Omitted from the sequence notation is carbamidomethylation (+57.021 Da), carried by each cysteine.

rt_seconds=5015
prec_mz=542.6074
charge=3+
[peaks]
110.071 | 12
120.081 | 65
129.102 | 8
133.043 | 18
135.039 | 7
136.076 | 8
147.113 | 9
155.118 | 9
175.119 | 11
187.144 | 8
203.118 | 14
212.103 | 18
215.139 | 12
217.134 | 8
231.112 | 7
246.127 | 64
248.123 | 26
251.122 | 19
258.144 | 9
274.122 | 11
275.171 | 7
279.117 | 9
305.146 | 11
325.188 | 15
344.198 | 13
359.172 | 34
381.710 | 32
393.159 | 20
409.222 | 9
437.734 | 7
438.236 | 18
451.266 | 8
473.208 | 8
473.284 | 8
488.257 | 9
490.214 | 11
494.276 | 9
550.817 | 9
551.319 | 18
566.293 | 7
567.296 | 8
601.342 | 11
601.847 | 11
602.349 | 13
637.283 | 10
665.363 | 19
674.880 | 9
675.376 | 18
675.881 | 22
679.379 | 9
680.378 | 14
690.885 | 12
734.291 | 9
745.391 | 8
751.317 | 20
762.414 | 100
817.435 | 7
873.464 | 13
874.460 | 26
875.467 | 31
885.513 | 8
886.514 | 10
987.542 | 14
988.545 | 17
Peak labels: y1 +K (147.11), y2 +Q (275.17), y3 +Y (438.24), y4 +L (551.32), y5 +N (665.36), y6 +P (762.41), y6^2+ (381.71), b2 +FM (279.12), b3 +N (393.16), b4 +P (490.21), b5 +F (637.28), b6 +N (751.32), y1-H2O (129.10), y2-NH3 (258.14), y6-NH3 (745.39), b6-NH3 (734.29), a2 (251.12), int. NLP (325.19), int. NPF (359.17), imm. F (120.08), imm. Y (136.08)
Leading candidate: FMNPFNLPNLYQK
P(correct): 90%
Modifications: none
Chemical formula: C77H112N18O19S
Theoretical neutral mass: 1624.8072 Da
Precursor error: -4.2 ppm
Matched intensity: 44%
Cleavages seen: 11 of 12
Protein match: Stress-induced-phosphoprotein 1 (Stip1, Q60864)
Residues: 124-136
Order not shown by the fragments: F1-M2

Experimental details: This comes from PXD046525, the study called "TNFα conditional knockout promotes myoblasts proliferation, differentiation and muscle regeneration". The sample material stems from Mus musculus. Sample conditions: material: primary myoblasts; genotype: floxed control (Tnf flox); time: 2 days differentiation; extract: cytoplasmic protein fraction. The proteins underwent trypsin digestion. Instrument and fragmentation method: Orbitrap Exploris 480, HCD.